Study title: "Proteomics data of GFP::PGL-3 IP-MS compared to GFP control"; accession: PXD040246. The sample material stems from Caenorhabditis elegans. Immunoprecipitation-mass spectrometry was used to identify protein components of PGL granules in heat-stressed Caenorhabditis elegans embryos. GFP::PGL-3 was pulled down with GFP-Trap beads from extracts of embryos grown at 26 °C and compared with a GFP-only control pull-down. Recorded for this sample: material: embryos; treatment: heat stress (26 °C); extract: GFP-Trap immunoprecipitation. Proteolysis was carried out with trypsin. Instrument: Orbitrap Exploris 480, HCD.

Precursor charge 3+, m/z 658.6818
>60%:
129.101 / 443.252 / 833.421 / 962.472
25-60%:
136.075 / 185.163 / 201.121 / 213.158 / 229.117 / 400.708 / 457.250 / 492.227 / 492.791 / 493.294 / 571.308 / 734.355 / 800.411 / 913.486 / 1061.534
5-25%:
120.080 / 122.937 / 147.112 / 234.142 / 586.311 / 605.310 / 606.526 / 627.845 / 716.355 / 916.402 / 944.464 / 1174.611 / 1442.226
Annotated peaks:
147.112 → y1 +K
234.142 → y2 +S
492.227 → y4 +EE
605.310 → y5 +L
734.355 → y6 +E
833.421 → y7 +V
962.472 → y8 +E
1061.534 → y9 +V
1174.611 → y10 +L
586.311 → b5
800.411 → b7 +DV
400.708 → b7++
913.486 → b8 +L
457.250 → b8++
571.308 → b10++ +VE
129.101 → y1-H2O
185.163 → int. VL-CO
201.121 → int. VE-CO
213.158 → int. VL
229.117 → int. VE
Interpretation: KVDDKDVLVEVELEESK
Estimated confidence: secure, 99%
Lower-ranked matches: none found
Modified residues: none
Molecular formula: C85H144N20O33
Calculated mass: 1973.0205 Da
Precursor mass error: +1.6 ppm
Matched intensity: 73%
Bond coverage: 10 of 16
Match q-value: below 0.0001
Observed mass: 1973.024 Da